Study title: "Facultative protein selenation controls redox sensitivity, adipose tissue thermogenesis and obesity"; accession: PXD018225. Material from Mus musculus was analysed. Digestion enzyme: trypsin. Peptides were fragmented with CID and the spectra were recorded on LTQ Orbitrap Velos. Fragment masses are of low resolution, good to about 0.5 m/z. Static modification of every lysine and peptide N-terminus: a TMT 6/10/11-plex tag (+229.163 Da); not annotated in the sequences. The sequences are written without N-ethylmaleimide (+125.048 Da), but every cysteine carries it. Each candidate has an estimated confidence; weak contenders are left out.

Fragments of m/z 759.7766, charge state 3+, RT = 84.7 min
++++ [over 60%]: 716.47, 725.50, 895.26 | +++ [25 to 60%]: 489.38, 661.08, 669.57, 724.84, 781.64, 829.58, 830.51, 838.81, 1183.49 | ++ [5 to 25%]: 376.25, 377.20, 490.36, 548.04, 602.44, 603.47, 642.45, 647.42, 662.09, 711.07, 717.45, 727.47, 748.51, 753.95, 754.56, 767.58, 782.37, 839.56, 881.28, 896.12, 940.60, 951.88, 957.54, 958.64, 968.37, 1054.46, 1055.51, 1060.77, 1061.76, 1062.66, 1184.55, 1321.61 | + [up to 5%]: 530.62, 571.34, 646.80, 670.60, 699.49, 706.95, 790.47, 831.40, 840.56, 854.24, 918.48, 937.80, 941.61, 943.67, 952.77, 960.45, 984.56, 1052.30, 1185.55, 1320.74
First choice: LVEALCAEHQINLIK
ID confidence: 99%
Modified residues: only the fixed ones | Monoisotopic mass: 2276.2968 Da | Precursor mass error: +4.9 ppm | Intensity explained: 66% | Bond coverage: 11 of 14 | Species: Mus musculus | Measured neutral mass: 2276.308 Da
Peak labels: b13++ = 895.26, y4 = 716.47, b10++ = 724.84, b12++ = 838.81, y5 = 829.58, b11++ = 781.64, b9++ = 661.08, y2 = 489.38, b8 = 1183.49, y5 isotope = 830.51, y4 isotope = 717.45, b14++ = 951.88, y1 = 376.25, b8 isotope = 1184.55, y6 = 957.54, y7++ = 548.04, y3 = 602.44, y6 isotope = 958.64, y2 isotope = 490.36, b4 = 642.45, y3 isotope = 603.47, b7 = 1054.46, y6-NH3 = 940.60, a5 = 727.47, y1 isotope = 377.20, y6-NH3 isotope = 941.61, b9 = 1320.74, b3 = 571.34, y4-NH3 = 699.49, y13++ = 918.48